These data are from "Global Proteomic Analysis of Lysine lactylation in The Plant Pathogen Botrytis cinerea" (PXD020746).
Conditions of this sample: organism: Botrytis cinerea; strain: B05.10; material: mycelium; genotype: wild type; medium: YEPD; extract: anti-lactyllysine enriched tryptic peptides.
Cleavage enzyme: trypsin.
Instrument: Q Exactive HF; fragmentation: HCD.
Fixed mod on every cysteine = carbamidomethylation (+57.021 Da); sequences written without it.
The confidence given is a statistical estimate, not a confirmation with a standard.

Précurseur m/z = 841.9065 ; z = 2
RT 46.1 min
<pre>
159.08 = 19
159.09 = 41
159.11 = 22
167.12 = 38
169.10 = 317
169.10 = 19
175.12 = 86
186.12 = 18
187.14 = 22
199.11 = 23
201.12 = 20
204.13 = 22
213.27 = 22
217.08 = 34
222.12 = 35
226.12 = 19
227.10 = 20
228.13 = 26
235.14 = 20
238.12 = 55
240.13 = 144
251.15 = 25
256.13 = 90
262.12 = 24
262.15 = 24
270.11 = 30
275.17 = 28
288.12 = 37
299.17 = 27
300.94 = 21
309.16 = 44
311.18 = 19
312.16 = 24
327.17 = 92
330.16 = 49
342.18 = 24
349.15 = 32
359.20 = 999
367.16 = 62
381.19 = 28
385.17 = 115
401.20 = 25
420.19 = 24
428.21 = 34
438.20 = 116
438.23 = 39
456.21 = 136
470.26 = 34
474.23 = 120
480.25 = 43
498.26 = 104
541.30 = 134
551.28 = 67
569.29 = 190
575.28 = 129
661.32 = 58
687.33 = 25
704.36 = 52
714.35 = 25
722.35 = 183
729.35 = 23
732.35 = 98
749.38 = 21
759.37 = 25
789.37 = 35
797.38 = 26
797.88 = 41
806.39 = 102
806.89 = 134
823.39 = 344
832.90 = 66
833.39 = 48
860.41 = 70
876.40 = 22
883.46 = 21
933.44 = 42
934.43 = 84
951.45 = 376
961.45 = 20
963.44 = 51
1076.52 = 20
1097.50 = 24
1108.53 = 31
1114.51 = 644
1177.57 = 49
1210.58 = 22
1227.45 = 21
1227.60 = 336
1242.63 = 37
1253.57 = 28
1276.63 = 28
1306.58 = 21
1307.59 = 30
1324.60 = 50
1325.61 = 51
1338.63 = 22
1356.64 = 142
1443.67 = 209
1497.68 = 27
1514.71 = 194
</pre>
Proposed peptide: APASELYQTFTDPSR
Estimated confidence: very high, 99%
Molecular formula: C74H111N19O26 | Calculated mass: 1681.7948 Da | Mass error: +2.2 ppm | Intensity explained: 85% | Bond coverage: 14 of 14 | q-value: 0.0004
Annotation: 175.12 y(1), 262.15 y(2), 359.20 y(3), 474.23 y(4), 575.28 y(5), 722.35 y(6), 823.39 y(7), 951.45 y(8), 1114.51 y(9), 1227.60 y(10), 1356.64 y(11), 1443.67 y(12), 1514.71 y(13), 806.39 y(14)++, 169.10 b(2), 240.13 b(3), 327.17 b(4), 456.21 b(5), 569.29 b(6), 732.35 b(7), 860.41 b(8), 961.45 b(9), 1108.53 b(10), 1324.60 b(12), 342.18 y(3)-NH3, 933.44 y(8)-H2O, 934.43 y(8)-NH3, 1097.50 y(9)-NH3, 1210.58 y(10)-NH3, 1338.63 y(11)-H2O, 1497.68 y(13)-NH3, 797.38 y(14)-H2O++, 797.88 y(14)-NH3++, 222.12 b(3)-H2O, 309.16 b(4)-H2O, 438.20 b(5)-H2O, 551.28 b(6)-H2O, 714.35 b(7)-H2O, 299.17 a(4), 428.21 a(5), 541.30 a(6), 704.36 a(7), 832.90 p-H2O++, 833.39 p-NH3++, 159.08 int. AS, 217.08 int. SE, 238.12 int. PAS-H2O, 256.13 int. PAS, 270.11 int. ASE-H2O, 288.12 int. ASE, 312.16 int. SEL-H2O, 330.16 int. SEL, 385.17 int. PASE, 401.20 int. ASEL, 498.26 int. PASEL, 661.32 int. PASELY, 806.89 y(14)++ isotope, 1325.61 b(12) isotope